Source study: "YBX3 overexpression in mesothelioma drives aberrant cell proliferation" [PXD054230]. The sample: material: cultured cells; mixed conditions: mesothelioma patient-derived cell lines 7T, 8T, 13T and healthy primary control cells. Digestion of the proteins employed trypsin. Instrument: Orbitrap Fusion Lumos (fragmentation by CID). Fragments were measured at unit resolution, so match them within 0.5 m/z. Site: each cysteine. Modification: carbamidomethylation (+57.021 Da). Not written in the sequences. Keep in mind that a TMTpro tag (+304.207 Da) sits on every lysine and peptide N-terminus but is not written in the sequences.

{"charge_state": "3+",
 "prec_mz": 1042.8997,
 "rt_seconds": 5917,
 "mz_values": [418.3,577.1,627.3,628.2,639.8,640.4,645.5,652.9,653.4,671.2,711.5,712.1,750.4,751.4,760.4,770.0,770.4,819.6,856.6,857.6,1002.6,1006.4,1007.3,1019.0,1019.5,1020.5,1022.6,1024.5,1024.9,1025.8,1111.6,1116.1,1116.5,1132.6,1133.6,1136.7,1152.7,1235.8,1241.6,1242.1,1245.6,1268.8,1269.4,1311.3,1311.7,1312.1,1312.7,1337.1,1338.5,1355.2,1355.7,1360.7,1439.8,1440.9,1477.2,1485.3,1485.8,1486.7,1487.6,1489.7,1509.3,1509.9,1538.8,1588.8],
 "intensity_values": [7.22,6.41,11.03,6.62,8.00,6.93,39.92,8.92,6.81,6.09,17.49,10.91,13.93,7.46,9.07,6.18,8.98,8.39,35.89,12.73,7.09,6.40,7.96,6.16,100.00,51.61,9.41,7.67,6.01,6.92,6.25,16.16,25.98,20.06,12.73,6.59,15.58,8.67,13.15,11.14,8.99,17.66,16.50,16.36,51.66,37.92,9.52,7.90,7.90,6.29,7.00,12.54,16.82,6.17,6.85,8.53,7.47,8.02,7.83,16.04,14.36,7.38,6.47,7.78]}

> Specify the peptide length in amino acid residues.
It has 25 residues.

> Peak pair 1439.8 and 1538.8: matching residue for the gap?
That is a gap of 99.0, so it matches valine (V) (residue mass 99.1).

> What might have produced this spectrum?
LNIPNPAQTSVVVEDLLPNHSYVFR
Est. probability: 99%
Alternative assignments: none in contention

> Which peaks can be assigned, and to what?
[(1019.5, "y8"), (1132.6, "y9 +L"), (1245.6, "y10 +L"), (1360.7, "y11 +D"), (1489.7, "y12 +E"), (1588.8, "y13 +V"), (1241.6, "y22^2"), (1355.2, "y24^2 +NI"), (418.3, "b1 +L"), (645.5, "b3 +NI"), (856.6, "b5 +PN"), (1024.5, "b7 +PA"), (1152.7, "b8 +Q"), (1439.8, "b11 +TSV"), (1538.8, "b12 +V"), (770.4, "b12^2"), (819.6, "b13^2 +V"), (1002.6, "y8-NH3"), (627.3, "b3-H2O or b9^2"), (857.6, "b5 M+1"), (1020.5, "y8 M+1"), (1133.6, "y9 M+1"), (1440.9, "b11 M+1")]

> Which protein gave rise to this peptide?
Integrin beta-4 (ITGB4, P16144), residues 1575 to 1599.

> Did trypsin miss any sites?
There are none.